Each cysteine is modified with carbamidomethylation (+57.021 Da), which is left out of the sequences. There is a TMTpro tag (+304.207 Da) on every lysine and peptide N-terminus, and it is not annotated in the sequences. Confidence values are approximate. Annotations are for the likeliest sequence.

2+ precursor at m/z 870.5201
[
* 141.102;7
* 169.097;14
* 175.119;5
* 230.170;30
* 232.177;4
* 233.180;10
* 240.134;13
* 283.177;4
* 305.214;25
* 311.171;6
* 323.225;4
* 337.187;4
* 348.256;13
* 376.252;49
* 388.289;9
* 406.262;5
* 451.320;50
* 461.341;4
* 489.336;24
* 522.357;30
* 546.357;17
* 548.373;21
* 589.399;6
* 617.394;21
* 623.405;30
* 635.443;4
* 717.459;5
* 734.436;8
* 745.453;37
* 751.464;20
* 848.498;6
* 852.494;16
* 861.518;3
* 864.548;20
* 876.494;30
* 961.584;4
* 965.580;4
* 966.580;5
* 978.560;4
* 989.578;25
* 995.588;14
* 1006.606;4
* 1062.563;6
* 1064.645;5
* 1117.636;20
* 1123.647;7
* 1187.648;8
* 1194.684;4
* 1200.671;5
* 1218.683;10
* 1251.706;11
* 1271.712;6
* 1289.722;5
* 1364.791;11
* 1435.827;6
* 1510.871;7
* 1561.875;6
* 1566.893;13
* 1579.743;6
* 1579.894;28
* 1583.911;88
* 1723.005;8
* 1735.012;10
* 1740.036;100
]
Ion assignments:
451.32,y1
522.36,y2
623.41,y3
751.46,y4
864.55,y5
995.59,y6
1123.65,y7
1194.68,y8
1251.71,y9
1364.79,y10
376.25,b1
489.34,b2
546.36,b3
617.39,b4
745.45,b5
876.49,b6
989.58,b7
1117.64,b8
1218.68,b9
1289.72,b10
734.44,y4-17
978.56,y6-17
1200.67,b9-18
1271.71,b10-18
348.26,a1
461.34,a2
589.40,a4
717.46,a5
848.50,a6
961.58,a7
861.52,prec-18(2+)
1740.04,prec
305.21,tag ion
Ranked matches:
1. ALGAQMLQTAK (secure)
Mods: only the fixed ones; Formula: C64[13C]14H136N16[15N]4O21S; Protein: Thioredoxin domain-containing protein 9 (TXNDC9, A0A9F2R5D2); Protein positions: 13-23; Species: Python bivittatus; Residues whose order the peaks leave open: none

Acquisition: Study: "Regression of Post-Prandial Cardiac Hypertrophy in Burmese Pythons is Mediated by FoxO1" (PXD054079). This one is from Python bivittatus. Experimental condition: material: heart ventricle tissue; mixed: pooled feeding timepoints (TMT multiplex). Digestion: trypsin. These spectra were measured on Q Exactive HF-X. Peaks come from MaxQuant's processed lists, in which most multiply charged fragments are given as 1+.